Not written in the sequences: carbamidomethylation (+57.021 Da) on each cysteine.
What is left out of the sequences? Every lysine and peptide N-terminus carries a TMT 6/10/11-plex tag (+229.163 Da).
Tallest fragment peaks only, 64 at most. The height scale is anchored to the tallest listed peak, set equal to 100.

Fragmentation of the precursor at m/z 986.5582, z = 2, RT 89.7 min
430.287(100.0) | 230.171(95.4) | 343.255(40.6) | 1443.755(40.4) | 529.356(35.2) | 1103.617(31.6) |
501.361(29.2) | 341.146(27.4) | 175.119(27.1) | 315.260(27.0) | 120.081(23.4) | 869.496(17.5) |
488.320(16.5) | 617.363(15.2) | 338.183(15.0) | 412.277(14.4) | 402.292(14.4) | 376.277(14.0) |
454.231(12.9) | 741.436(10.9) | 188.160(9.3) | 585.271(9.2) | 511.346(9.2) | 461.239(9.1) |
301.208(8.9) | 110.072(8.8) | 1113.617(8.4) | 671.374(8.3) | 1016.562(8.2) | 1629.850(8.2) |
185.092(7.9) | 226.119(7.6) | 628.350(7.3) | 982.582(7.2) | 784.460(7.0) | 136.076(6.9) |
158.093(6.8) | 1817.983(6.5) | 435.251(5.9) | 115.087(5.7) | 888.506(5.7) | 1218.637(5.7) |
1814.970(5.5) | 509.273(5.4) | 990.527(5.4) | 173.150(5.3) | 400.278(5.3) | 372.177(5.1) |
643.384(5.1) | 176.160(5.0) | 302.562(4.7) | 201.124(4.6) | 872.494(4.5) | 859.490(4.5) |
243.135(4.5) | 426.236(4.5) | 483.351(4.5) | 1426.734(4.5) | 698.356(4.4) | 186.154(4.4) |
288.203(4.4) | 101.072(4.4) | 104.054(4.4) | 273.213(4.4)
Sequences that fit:
1. LSVPQDLMIEELSLR (near certain)
Calculated monoisotopic mass: 1971.0914 Da
Explained intensity: 74%
Backbone bonds with an ion: 11 of 14
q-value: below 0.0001
Source protein: Myozenin-3 (Myoz3, Q8R4E4)
Residues: 30-44
Organism: Mus musculus
Precursor neutral mass: 1971.102 Da
Labelled peaks:
430.287(100.0) b2 | 230.171(95.4) tag ion | 343.255(40.6) b1 | 1443.755(40.4) y12 | 529.356(35.2) b3 | 1103.617(31.6) y9 |
501.361(29.2) a3 | 341.146(27.4) int(PQD) | 175.119(27.1) y1 | 315.260(27.0) a1 | 120.081(23.4) unassigned | 869.496(17.5) b6 |
488.320(16.5) y4 | 617.363(15.2) y5 | 338.183(15.0) unassigned | 412.277(14.4) b2-H2O | 402.292(14.4) a2 | 376.277(14.0) unassigned |
454.231(12.9) int(PQDL) | 741.436(10.9) unassigned | 188.160(9.3) unassigned | 585.271(9.2) int(PQDLM) | 511.346(9.2) b3-H2O | 461.239(9.1) unassigned |
301.208(8.9) unassigned | 110.072(8.8) unassigned | 1113.617(8.4) b8 | 671.374(8.3) unassigned | 1016.562(8.2) unassigned | 1629.850(8.2) y14 |
185.092(7.9) unassigned | 226.119(7.6) int(PQ) | 628.350(7.3) unassigned | 982.582(7.2) b7 | 784.460(7.0) unassigned | 136.076(6.9) unassigned |
158.093(6.8) y1-NH3 | 1817.983(6.5) unassigned | 435.251(5.9) unassigned | 115.087(5.7) unassigned | 888.506(5.7) unassigned | 1218.637(5.7) y10 |
1814.970(5.5) unassigned | 509.273(5.4) unassigned | 990.527(5.4) y8 | 173.150(5.3) unassigned | 400.278(5.3) unassigned | 372.177(5.1) int(IEE) |
643.384(5.1) unassigned | 176.160(5.0) unassigned | 302.562(4.7) unassigned | 201.124(4.6) int(LS) | 872.494(4.5) unassigned | 859.490(4.5) y7 |
243.135(4.5) int(IE) | 426.236(4.5) unassigned | 483.351(4.5) unassigned | 1426.734(4.5) y12-NH3 | 698.356(4.4) int(PQDLMI) | 186.154(4.4) unassigned |
288.203(4.4) y2 | 101.072(4.4) Q immonium | 104.054(4.4) M immonium | 273.213(4.4) unassigned

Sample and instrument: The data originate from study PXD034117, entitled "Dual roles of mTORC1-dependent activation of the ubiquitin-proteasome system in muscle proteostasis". Derived from Mus musculus. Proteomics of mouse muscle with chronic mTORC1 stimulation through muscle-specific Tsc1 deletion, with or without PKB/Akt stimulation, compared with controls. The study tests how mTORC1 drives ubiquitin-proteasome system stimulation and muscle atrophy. Recorded for this sample: material: skeletal muscle. Proteolysis was carried out with trypsin. Instrument = Q Exactive HF.